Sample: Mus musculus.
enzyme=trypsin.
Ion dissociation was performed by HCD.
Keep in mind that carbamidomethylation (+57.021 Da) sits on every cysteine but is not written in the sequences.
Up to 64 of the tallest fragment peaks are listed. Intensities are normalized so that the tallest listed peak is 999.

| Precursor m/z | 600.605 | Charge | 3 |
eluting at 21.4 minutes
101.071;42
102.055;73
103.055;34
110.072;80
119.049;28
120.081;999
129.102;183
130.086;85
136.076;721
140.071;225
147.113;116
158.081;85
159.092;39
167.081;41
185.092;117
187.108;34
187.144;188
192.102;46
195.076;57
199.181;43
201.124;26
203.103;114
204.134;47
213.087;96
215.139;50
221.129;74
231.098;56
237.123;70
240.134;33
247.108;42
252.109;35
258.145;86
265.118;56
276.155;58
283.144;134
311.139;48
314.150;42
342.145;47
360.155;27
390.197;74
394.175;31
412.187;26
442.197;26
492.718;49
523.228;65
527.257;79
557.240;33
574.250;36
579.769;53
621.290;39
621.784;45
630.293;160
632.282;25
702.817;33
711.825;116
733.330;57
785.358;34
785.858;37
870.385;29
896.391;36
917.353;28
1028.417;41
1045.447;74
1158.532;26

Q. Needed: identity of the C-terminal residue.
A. It is lysine (K).

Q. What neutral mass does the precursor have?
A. The expression (m/z − 1.00728) × 3 evaluates to 1798.793 Da.

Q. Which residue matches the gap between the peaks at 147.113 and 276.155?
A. A difference of 129.042 is observed; it matches glutamate (E), residue mass 129.043.

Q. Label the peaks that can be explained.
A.
102.06 → a1
110.07 → imm. H
120.08 → imm. F
129.10 → y1-H2O
130.09 → y1-NH3
136.08 → imm. Y
147.11 → y1
187.14 → int TL-CO
201.12 → int LS
203.10 → a2
213.09 → b2-H2O
215.14 → int TL
231.10 → b2
237.12 → int YT-CO
247.11 → int YT-H2O
252.11 → int HN
258.15 → y2-H2O
265.12 → int YT
276.16 → y2
283.14 → int FY-CO
311.14 → int FY
360.16 → b3-H2O
390.20 → y3
394.18 → int TFY-H2O
412.19 → int TFY
523.23 → y8 2+
527.26 → y4
579.77 → b9 2+
621.29 → y10-H2O 2+
621.78 → y10-NH3 2+
630.29 → y10 2+
702.82 → y11-H2O 2+
711.83 → y11 2+
785.36 → y12 2+
785.86 → y12 2+ isotope
1028.42 → y8-NH3
1045.45 → y8
1158.53 → b9

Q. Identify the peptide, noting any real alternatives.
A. ETFYTLSCRDHNEK
ID confidence: 99%

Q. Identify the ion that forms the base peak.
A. Peak m/z 120.081 -> imm. F: the immonium ion of phenylalanine.

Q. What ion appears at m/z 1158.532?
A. The peak at m/z 1158.532 comes from b9, that is, the first 9 residues (ETFYTLSCR), charge 1+.

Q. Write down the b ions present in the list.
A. b2 and b9.